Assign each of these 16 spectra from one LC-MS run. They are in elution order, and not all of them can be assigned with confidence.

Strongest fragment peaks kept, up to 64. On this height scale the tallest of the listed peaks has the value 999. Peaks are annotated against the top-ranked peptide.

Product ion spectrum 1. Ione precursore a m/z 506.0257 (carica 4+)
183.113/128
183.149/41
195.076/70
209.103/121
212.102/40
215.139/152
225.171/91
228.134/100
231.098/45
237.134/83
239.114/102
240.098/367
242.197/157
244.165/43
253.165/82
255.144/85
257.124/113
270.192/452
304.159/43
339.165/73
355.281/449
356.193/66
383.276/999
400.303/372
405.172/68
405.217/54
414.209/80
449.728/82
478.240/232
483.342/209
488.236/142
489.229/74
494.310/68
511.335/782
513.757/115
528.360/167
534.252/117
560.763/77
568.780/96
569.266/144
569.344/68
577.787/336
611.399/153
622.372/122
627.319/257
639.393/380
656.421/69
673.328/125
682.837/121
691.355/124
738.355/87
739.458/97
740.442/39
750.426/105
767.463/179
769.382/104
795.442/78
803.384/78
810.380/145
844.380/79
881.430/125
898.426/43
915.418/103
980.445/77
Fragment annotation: 304.16 (y2+), 534.25 (y4+), 414.21 (y6++), 449.73 (y7++), 513.76 (y8++), 577.79 (y9++), 627.32 (y10++), 691.36 (y11++), 270.19 (b2+), 383.28 (b3+), 511.34 (b4+), 639.39 (b5+), 673.33 (y5-NH3+), 810.38 (y6-NH3+), 881.43 (y7-NH3+), 568.78 (y9-H2O++), 682.84 (y11-NH3++), 253.17 (b2-NH3+), 494.31 (b4-NH3+), 622.37 (b5-NH3+), 750.43 (b6-NH3+), 242.20 (a2+), 355.28 (a3+), 483.34 (a4+), 611.40 (a5+), 209.10 (AH internal), 228.13 (QV internal), 231.10 (ET internal), 257.12 (QQ internal), 356.19 (QQV internal)
Candidate: RLLQQQVQQAHRETER via the M+1 peak
ID confidence: 99%
Share of listed intensity explained: 62%

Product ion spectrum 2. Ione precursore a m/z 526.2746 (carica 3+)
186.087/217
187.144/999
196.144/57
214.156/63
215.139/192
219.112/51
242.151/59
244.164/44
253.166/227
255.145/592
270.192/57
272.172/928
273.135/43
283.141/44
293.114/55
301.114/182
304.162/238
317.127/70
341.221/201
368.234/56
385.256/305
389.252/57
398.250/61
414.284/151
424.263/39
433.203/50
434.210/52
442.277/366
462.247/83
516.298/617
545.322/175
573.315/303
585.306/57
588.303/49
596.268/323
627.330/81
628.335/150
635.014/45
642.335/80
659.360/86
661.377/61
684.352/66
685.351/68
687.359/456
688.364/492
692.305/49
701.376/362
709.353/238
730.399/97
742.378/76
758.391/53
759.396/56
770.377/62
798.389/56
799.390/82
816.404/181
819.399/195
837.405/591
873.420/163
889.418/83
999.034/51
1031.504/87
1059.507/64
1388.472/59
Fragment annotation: 272.17 (y2+), 385.26 (y3+), 516.30 (y4+), 701.38 (y6+), 816.40 (y7+), 270.19 (b2+), 442.28 (b4+), 573.32 (b5+), 687.36 (b6+), 758.39 (b7+), 873.42 (b8+), 255.15 (y2-NH3+), 627.33 (y5-NH3+), 684.35 (y6-NH3+), 798.39 (y7-H2O+), 253.17 (b2-NH3+), 424.26 (b4-H2O+), 414.28 (a4+), 545.32 (a5+), 730.40 (a7+), 186.09 (NA internal), 301.11 (NAD internal), 317.13 (MNA internal), 628.34 (y5-NH3+ M+1), 685.35 (y6-NH3+ M+1), 688.36 (b6+ M+1), 759.40 (b7+ M+1), 799.39 (y7-H2O+ M+1)
Candidate: LRATMNADGQMLPR via the M+3 peak
ID confidence: 99%
Share of listed intensity explained: 59%

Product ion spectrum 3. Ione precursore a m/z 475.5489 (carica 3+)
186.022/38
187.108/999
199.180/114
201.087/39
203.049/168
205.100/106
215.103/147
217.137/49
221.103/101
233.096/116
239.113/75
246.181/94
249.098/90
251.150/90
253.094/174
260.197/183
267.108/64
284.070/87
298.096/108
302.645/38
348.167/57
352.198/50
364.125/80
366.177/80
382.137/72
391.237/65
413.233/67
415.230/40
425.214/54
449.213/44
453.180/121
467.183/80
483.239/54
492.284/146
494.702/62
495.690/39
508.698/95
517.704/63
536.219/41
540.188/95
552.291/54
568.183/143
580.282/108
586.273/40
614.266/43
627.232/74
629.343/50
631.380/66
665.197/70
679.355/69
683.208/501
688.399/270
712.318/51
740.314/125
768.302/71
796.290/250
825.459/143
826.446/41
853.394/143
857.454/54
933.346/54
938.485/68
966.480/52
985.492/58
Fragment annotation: 260.20 (y2+), 391.24 (y3+), 492.28 (y4+), 629.34 (y5+), 857.45 (y7+), 568.18 (b5+), 683.21 (b6+), 796.29 (b7+), 933.35 (b8+), 467.18 (b8++), 517.70 (b9++), 284.07 (b3-H2O+), 665.20 (b6-H2O+), 508.70 (b9-H2O++), 203.05 (a2+), 540.19 (a5+), 768.30 (a7+), 352.20 (LHT internal), 364.13 (EHD-H2O internal), 366.18 (HDL internal), 382.14 (EHD internal), 483.24 (LHTM internal)
Candidate: C[Pyro-carbamidomethyl]SAEHDLHTMLK
ID confidence: 70%

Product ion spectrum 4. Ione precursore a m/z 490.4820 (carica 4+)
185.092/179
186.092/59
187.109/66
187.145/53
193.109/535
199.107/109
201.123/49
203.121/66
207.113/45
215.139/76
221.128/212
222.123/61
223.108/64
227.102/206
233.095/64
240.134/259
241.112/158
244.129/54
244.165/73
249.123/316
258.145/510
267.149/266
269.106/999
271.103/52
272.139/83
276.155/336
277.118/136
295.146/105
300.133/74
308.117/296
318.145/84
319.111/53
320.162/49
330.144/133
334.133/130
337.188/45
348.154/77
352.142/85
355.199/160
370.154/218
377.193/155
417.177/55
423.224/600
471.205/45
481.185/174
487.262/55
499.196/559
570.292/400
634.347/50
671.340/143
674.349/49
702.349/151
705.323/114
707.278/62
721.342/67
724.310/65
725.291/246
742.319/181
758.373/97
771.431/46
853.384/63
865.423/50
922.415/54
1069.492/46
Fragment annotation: 276.16 (y2+), 423.22 (y3+), 570.29 (y4+), 671.34 (y5+), 758.37 (y6+), 269.11 (b2+), 370.15 (b3+), 499.20 (b4+), 725.29 (b6+), 853.38 (b7+), 258.15 (y2-H2O+), 352.14 (b3-H2O+), 481.19 (b4-H2O+), 707.28 (b6-H2O+), 241.11 (a2+), 471.21 (a4+), 185.09 (PS internal), 199.11 (EP-CO internal), 221.13 (TF-CO internal), 227.10 (EP internal), 233.10 (MT internal), 249.12 (TF internal), 267.15 (FF-CO internal), 277.12 (FE internal), 295.15 (FF internal), 330.14 (PSY-H2O internal), 337.19 (PEK-H2O internal), 348.15 (PSY internal), 355.20 (PEK internal), 702.35 (PEKPSY internal)
Candidate: HMTEPEKPSYSTFFEK via the M+1 peak
ID confidence: 99%
Share of listed intensity explained: 68%

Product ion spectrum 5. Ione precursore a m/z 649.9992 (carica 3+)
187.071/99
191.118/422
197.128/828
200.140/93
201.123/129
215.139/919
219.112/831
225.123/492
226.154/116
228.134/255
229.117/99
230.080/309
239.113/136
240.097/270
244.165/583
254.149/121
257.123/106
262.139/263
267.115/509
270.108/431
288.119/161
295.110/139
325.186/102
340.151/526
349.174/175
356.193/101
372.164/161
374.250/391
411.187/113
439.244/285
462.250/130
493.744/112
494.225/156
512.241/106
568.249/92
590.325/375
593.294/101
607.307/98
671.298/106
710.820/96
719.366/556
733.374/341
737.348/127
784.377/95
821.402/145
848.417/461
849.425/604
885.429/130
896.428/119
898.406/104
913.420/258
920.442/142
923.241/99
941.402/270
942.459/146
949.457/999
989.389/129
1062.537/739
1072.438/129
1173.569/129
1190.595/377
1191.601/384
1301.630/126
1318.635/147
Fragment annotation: 374.25 (y3+), 590.33 (y5+), 719.37 (y6+), 848.42 (y7+), 949.46 (y8+), 1062.54 (y9+), 1190.60 (y10+), 885.43 (b8+), 1173.57 (y10-NH3+), 1301.63 (y11-NH3+), 225.12 (b2-H2O+), 340.15 (b3-H2O+), 411.19 (b4-H2O+), 215.14 (a2+), 270.11 (DAT-H2O internal), 288.12 (DAT internal), 356.19 (VQQ internal), 849.43 (y7+ M+1), 1191.60 (y10+ M+1)
Candidate: ELDATVQQLTEESEARK via the M+1 peak
ID confidence: 99%
Share of listed intensity explained: 46%

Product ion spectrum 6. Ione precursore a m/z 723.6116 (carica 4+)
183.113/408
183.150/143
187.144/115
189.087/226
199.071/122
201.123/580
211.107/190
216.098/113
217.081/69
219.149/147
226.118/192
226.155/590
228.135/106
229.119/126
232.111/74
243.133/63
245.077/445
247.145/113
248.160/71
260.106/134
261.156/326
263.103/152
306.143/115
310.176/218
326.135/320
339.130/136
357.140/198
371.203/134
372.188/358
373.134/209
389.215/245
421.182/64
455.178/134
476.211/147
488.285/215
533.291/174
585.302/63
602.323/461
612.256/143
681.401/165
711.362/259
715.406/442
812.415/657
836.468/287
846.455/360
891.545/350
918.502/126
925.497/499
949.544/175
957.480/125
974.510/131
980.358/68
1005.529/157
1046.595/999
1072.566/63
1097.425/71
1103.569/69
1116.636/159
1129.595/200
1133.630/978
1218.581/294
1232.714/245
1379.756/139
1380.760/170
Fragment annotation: 248.16 (y2+), 533.29 (y5+), 836.47 (y7+), 949.54 (y8+), 1046.60 (y9+), 1133.63 (y10+), 1379.76 (y12+), 189.09 (b2+), 247.15 (b5-H2O++), 1218.58 (b22-H2O++), 421.18 (PDAH internal), 1380.76 (y12+ M+1)
Candidate: TSPKPDAHENSSC[Carbamidomethyl]VFVSPIFRPSTTK via the M+2 peak
ID confidence: 85%
Alternatives: TSPKPDAHEN[Deamidated]SSC[Carbamidomethyl]VFVSPIFRPSTTK via the M+1 peak, probability 5%
Either deamidation, or the instrument picked a heavier isotope.
Share of listed intensity explained: 25%

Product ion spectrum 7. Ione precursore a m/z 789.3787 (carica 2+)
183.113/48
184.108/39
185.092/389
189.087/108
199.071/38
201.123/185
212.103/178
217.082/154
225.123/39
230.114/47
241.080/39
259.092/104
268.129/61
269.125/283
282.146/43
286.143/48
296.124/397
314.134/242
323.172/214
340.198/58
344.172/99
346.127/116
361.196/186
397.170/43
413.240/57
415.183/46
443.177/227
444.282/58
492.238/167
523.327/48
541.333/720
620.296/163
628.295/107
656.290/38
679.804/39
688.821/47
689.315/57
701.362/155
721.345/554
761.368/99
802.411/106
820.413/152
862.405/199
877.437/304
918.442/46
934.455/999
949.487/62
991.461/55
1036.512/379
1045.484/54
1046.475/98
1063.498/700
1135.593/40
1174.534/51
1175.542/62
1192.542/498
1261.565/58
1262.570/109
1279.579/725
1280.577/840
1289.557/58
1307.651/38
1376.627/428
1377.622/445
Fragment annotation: 361.20 (y2+), 492.24 (y3+), 620.30 (y4+), 721.35 (y5+), 820.41 (y6+), 877.44 (y7+), 934.46 (y8+), 1063.50 (y9+), 1192.54 (y10+), 1279.58 (y11+), 1376.63 (y12+), 688.82 (y12++), 201.12 (b2+), 344.17 (y2-NH3+), 1045.48 (y9-H2O+), 1046.48 (y9-NH3+), 1174.53 (y10-H2O+), 1261.57 (y11-H2O+), 183.11 (b2-H2O+), 185.09 (PS internal), 189.09 (SE-CO internal), 199.07 (SE-H2O internal), 212.10 (TQ-H2O internal), 217.08 (SE internal), 230.11 (TQ internal), 241.08 (EE-H2O internal), 259.09 (EE internal), 296.12 (PSE-H2O internal), 314.13 (PSE internal), 346.13 (SEE internal), 415.18 (TPSE internal), 443.18 (PSEE internal), 1175.54 (y10-H2O+ M+1), 1262.57 (y11-H2O+ M+1), 1280.58 (y11+ M+1), 1377.62 (y12+ M+1)
Candidate: VTPSEEGGVTQMWR via the M+1 peak
ID confidence: 99%
Share of listed intensity explained: 74%

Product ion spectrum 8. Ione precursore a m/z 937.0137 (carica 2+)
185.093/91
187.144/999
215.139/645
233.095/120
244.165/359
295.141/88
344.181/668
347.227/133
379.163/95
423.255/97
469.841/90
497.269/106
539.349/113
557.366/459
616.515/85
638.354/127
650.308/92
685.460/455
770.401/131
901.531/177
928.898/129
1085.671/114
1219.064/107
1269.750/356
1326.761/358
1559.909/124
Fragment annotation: 347.23 (y3+), 557.37 (y5+), 685.46 (y6+), 901.53 (y8+), 1085.67 (y10+), 1269.75 (y12+), 1326.76 (y13+), 215.14 (b2+), 344.18 (b3+), 539.35 (y5-H2O+), 187.14 (a2+), 185.09 (PS internal)
Candidate: TIEMAGPSAITDKPISLK via the M+1 peak
ID confidence: 99%
Share of listed intensity explained: 72%

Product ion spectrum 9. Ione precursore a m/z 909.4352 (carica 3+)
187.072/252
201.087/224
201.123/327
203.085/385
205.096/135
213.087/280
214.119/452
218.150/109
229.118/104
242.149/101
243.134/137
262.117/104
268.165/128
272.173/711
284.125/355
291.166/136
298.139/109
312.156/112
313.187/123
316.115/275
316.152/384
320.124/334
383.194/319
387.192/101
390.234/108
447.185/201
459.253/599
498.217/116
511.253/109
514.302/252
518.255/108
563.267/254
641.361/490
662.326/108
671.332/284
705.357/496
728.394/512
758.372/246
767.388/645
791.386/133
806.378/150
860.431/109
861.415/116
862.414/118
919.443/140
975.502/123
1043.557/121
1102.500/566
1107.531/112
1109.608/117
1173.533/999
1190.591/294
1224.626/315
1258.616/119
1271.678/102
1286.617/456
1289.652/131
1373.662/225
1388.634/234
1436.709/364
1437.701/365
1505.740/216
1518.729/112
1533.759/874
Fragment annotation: 218.15 (y2+), 390.23 (y4+), 728.39 (y8+), 1109.61 (y11+), 1224.63 (y12+), 1436.71 (y14+), 1533.76 (y15+), 767.39 (y15++), 860.43 (y16++), 201.12 (b2+), 316.15 (b3+), 387.19 (b4+), 459.25 (y5-H2O+), 758.37 (y15-H2O++), 298.14 (b3-H2O+), 498.22 (b5-H2O+), 1173.53 (b11-H2O+), 316.12 (DAE internal), 320.12 (DGF internal), 511.25 (PPGSTA internal), 1437.70 (y14+ M+1)
Candidate: TVDAEADGFVWPPDDRPQPPGSTAAK via the M+2 peak
ID confidence: 90%
Share of listed intensity explained: 42%

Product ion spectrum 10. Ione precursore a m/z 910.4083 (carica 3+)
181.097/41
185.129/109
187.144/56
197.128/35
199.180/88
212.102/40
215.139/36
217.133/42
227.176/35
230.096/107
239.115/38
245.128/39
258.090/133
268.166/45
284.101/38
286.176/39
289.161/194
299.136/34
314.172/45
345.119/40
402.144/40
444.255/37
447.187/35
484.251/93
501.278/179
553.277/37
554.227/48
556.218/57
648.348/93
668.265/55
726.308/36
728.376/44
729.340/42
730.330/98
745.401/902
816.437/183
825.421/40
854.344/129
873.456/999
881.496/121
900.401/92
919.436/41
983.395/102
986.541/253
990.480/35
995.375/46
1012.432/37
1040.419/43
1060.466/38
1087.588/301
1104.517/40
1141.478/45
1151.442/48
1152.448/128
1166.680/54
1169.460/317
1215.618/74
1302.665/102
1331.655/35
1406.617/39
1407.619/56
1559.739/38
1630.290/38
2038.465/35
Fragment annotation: 444.26 (y4+), 501.28 (y5+), 648.35 (y6+), 745.40 (y7+), 816.44 (y8+), 873.46 (y9+), 986.54 (y10+), 1087.59 (y11+), 1302.67 (y14+), 1559.74 (y16+), 854.34 (b7+), 1040.42 (b8+), 1169.46 (b9+), 484.25 (y5-NH3+), 728.38 (y7-NH3+), 284.10 (b2-NH3+), 1151.44 (b9-H2O+), 1152.45 (b9-NH3+), 1012.43 (a8+), 187.14 (TL-CO internal), 197.13 (TL-H2O internal), 215.14 (TL internal), 217.13 (PF-CO internal), 230.10 (PC[Carbamidomethyl]-CO internal), 239.12 (TH internal), 245.13 (PF internal), 258.09 (PC[Carbamidomethyl] internal), 268.17 (ATL-H2O internal), 286.18 (ATL internal), 402.14 (PC[Carbamidomethyl]SG internal)
Candidate: WNGETHEWEPC[Carbamidomethyl]SGATLGAPFGPTAR via the M+1 peak
ID confidence: 99%
Share of listed intensity explained: 70%

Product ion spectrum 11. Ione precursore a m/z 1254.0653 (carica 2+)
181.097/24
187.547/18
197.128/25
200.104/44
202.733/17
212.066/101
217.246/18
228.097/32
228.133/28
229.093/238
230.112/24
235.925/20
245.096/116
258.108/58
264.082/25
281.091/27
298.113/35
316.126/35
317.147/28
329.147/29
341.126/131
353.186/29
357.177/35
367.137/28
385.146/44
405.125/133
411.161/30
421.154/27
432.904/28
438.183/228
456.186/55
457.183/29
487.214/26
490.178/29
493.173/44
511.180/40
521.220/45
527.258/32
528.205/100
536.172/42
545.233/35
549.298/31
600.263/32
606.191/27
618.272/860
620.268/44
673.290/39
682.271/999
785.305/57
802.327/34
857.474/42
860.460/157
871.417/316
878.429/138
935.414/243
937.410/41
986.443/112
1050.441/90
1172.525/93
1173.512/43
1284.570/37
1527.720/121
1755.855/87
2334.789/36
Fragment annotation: 438.18 (y3+), 682.27 (y5+), 935.41 (y8+), 1050.44 (y9+), 229.09 (b2+), 316.13 (b3+), 545.23 (b6+), 673.29 (b7+), 802.33 (b8+), 421.15 (y3-NH3+), 521.22 (y4-CH4SO+), 618.27 (y5-CH4SO+), 871.42 (y8-CH4SO+), 986.44 (y9-CH4SO+), 1172.53 (y10-CH4SO+), 212.07 (b2-NH3+), 298.11 (b3-H2O+), 385.15 (b4-H2O+), 456.19 (b5-H2O+), 528.21 (b6-NH3+), 785.31 (b8-NH3+), 197.13 (PV internal), 200.10 (AQ internal), 228.13 (IN internal), 230.11 (SAA internal), 245.10 (PM[Oxidation] internal), 258.11 (QE internal), 317.15 (SSAA internal), 329.15 (AQE internal), 357.18 (EIN internal), 405.13 (PM[Oxidation]C[Carbamidomethyl] internal)
Candidate: NNSSAAQEINLQWDGPVPM[Oxidation]C[Carbamidomethyl]MK via the M+1 peak
ID confidence: 85%
Share of listed intensity explained: 74%

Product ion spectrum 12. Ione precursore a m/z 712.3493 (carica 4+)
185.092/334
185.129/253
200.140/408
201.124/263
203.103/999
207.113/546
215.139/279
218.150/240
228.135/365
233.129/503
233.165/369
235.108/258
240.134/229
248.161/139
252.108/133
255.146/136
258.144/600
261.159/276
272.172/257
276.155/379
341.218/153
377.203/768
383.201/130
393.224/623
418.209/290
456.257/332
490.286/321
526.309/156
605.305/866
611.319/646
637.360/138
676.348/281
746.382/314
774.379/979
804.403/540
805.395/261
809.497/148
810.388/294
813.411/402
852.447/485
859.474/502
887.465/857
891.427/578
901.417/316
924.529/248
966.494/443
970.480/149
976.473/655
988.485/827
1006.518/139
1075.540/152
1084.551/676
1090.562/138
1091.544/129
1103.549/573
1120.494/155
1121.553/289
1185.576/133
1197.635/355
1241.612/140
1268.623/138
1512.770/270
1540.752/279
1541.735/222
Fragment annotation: 276.16 (y2+), 377.20 (y3+), 490.29 (y4+), 637.36 (y5+), 852.45 (y8+), 966.49 (y9+), 1103.55 (y10+), 203.10 (b2+), 813.41 (b7+), 976.47 (b8+), 258.14 (y2-H2O+), 185.09 (b2-H2O+), 383.20 (PER internal), 611.32 (PERVE internal), 774.38 (PERVEY internal)
Candidate: TTPERVEYLFSFGSQHNGSAFLTEK via the M+1 peak
ID confidence: 90%
Share of listed intensity explained: 33%

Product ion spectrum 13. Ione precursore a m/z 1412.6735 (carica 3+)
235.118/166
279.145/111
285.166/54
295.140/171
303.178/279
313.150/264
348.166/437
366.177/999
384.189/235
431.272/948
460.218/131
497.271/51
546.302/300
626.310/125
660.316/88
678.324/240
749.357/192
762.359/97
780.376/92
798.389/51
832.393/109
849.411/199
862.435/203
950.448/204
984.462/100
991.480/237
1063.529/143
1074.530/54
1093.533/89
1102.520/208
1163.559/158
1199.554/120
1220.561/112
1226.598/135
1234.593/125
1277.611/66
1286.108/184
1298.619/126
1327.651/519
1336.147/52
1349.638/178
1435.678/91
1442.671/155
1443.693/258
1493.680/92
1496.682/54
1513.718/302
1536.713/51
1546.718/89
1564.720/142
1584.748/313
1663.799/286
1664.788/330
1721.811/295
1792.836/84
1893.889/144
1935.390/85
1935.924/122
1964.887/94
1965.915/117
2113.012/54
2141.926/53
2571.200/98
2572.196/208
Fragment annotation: 431.27 (y3+), 546.30 (y4+), 762.36 (y6+), 849.41 (y7+), 950.45 (y8+), 1063.53 (y9+), 1226.60 (y10+), 1327.65 (y11+), 1442.67 (y12+), 1513.72 (y13+), 1584.75 (y14+), 1721.81 (y15+), 1792.84 (y16+), 1893.89 (y17+), 2572.20 (y23+), 1336.15 (y24++), 1443.69 (y27++), 1536.71 (y29++), 1935.39 (y37++), 366.18 (b3+), 678.32 (b6+), 749.36 (b7+), 862.44 (b8+), 991.48 (b9+), 1163.56 (b11+), 1234.59 (b12+), 1349.64 (b13+), 1493.68 (b15+), 1564.72 (b16+), 1663.80 (b17+), 832.39 (b17++), 1496.68 (y13-NH3+), 1277.61 (y23-H2O++), 348.17 (b3-H2O+), 660.32 (b6-H2O+), 1074.53 (b10-H2O+), 1546.72 (b16-H2O+), 235.12 (HP internal), 285.17 (QR internal), 295.14 (PSQ-H2O internal), 313.15 (PSQ internal), 384.19 (PSQA internal), 497.27 (PSQAL internal), 626.31 (PSQALE internal), 1664.79 (b17+ M+1)
Candidate: DIHPSQALETAADGSAVPTN[Deamidated]FFATAHAADTYLTSTDDQRK via the M+1 peak
ID confidence: 60%
Alternatives: DIHPSQALETAADGSAVPTNFFATAHAADTYLTSTDDQRK via the M+2 peak, probability 30%
Either deamidation, or the instrument picked a heavier isotope.

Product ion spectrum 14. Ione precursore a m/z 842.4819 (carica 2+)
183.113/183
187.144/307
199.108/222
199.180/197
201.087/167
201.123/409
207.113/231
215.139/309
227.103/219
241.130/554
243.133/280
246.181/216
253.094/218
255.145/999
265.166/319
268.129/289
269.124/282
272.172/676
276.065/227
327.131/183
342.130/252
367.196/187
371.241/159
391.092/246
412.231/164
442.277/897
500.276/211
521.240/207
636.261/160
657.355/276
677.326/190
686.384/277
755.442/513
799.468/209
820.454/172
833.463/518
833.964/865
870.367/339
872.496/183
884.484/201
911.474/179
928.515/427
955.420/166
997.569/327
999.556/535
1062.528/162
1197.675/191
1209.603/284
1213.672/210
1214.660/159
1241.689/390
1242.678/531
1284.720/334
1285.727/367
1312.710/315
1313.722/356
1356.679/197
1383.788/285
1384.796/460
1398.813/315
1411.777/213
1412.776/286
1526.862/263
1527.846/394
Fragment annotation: 272.17 (y2+), 371.24 (y3+), 442.28 (y4+), 755.44 (y7+), 884.48 (y8+), 997.57 (y9+), 1197.68 (y11+), 1284.72 (y12+), 686.38 (b6+), 799.47 (b7+), 928.52 (b8+), 999.56 (b9+), 500.28 (b9++), 1241.69 (b11+), 1312.71 (b12+), 1411.78 (b13+), 255.15 (y2-NH3+), 269.12 (b2-NH3+), 911.47 (b8-NH3+), 1383.79 (a13+), 833.46 (precursor-NH3++), 183.11 (LS-H2O internal), 201.09 (EA internal), 201.12 (LS internal), 215.14 (EL-CO internal), 243.13 (EL internal), 833.96 (precursor-NH3++ M+1), 1285.73 (y12+ M+1), 1313.72 (b12+ M+1), 1384.80 (a13+ M+1), 1412.78 (b13+ M+1)
Candidate: RELSTVLEALEAVPR via the M+1 peak
ID confidence: 99%
Share of listed intensity explained: 59%

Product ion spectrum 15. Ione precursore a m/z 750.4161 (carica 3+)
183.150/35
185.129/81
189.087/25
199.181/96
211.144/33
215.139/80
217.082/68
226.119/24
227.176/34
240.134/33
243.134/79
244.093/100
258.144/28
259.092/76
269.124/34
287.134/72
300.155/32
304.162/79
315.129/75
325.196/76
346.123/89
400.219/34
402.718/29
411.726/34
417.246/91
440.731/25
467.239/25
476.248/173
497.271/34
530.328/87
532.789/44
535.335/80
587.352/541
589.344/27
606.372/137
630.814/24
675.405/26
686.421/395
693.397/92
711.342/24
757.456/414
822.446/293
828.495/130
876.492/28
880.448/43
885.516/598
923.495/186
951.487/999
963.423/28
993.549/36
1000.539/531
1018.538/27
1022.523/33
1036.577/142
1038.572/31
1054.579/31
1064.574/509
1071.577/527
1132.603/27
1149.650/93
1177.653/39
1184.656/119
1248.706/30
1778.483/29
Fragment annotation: 304.16 (y2+), 417.25 (y3+), 530.33 (y4+), 587.35 (y5+), 686.42 (y6+), 757.46 (y7+), 828.50 (y8+), 885.52 (y9+), 1000.54 (y10+), 1071.58 (y11+), 1184.66 (y12+), 325.20 (b3+), 535.34 (b5+), 606.37 (b6+), 693.40 (b7+), 822.45 (b8+), 411.73 (b8++), 951.49 (b9+), 476.25 (b9++), 1064.57 (b10+), 532.79 (b10++), 1177.65 (b11+), 1248.71 (b12+), 287.13 (y2-NH3+), 400.22 (y3-NH3+), 402.72 (b8-H2O++), 467.24 (b9-H2O++), 923.50 (a9+), 1036.58 (a10+), 183.15 (PL-CO internal), 185.13 (LA internal), 189.09 (SE-CO internal), 199.18 (LL-CO internal), 211.14 (PL internal), 215.14 (EL-CO internal), 217.08 (SE internal), 227.18 (LL internal), 243.13 (EL internal), 244.09 (ADG internal), 259.09 (EE internal), 300.16 (LAD internal), 315.13 (ADGA internal), 346.12 (SEE internal)
Candidate: APRPLASEELLADGAAVGLLER via the M+1 peak
ID confidence: 99%
Share of listed intensity explained: 92%

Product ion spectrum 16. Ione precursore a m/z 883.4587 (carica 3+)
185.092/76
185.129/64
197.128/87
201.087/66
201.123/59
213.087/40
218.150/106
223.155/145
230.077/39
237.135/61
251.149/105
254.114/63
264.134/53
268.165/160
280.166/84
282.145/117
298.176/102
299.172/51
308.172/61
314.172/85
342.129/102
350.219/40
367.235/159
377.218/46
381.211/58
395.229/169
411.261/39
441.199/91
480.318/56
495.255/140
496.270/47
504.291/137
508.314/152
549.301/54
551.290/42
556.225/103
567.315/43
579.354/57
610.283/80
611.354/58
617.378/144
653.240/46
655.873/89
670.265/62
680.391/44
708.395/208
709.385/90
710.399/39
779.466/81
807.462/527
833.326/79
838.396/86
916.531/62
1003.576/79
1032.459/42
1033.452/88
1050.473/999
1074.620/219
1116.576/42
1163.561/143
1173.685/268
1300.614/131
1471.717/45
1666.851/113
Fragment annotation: 218.15 (y2+), 381.21 (y3+), 495.26 (y4+), 610.28 (y5+), 838.40 (y7+), 1050.47 (y9+), 1163.56 (y10+), 1300.61 (y11+), 1666.85 (y15+), 201.12 (y2-NH3+), 1032.46 (y9-H2O+), 1033.45 (y9-NH3+), 254.11 (b3-H2O+), 551.29 (b6-H2O+), 264.13 (SPP-H2O internal), 268.17 (PVA internal), 280.17 (PSL-H2O internal), 282.15 (SPP internal), 298.18 (PSL internal), 308.17 (AVH internal), 314.17 (IAE internal), 342.13 (PDE internal), 350.22 (VHI internal), 367.24 (VPVA internal), 395.23 (PPSL internal), 411.26 (PSLI internal), 441.20 (PDEV internal), 504.29 (PVAVH internal), 508.31 (PPSLI internal), 556.23 (PDEVD internal), 617.38 (PVAVHI internal), 670.27 (PDEVDN internal)
Candidate: SSPPSLIAEVPVAVHIPDEVDNYAK via the M+1 peak
ID confidence: 90%
Share of listed intensity explained: 57%

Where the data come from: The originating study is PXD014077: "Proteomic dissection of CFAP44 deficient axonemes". The sample comes from Leishmania mexicana MHOM/GT/2001/U1103. The study asks how loss of the axonemal protein CFAP44 changes the protein composition of the Leishmania mexicana flagellar axoneme. Flagellar skeletons were purified from CFAP44 knockout promastigotes and the parental Cas9 T7 line and compared by label-free quantitative proteomics. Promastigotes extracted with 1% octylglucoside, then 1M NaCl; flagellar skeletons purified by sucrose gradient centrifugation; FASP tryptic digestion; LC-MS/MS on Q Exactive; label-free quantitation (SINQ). Sample conditions: strain: MHOM/GT/2001/U1103 Cas9 T7; material: flagellar skeletons (axonemes) of promastigotes; genotype: parental (Cas9 T7); extract: detergent- and salt-insoluble flagellar skeleton fraction. Proteolytic enzyme: trypsin. How were the spectra acquired? On Q Exactive, using HCD.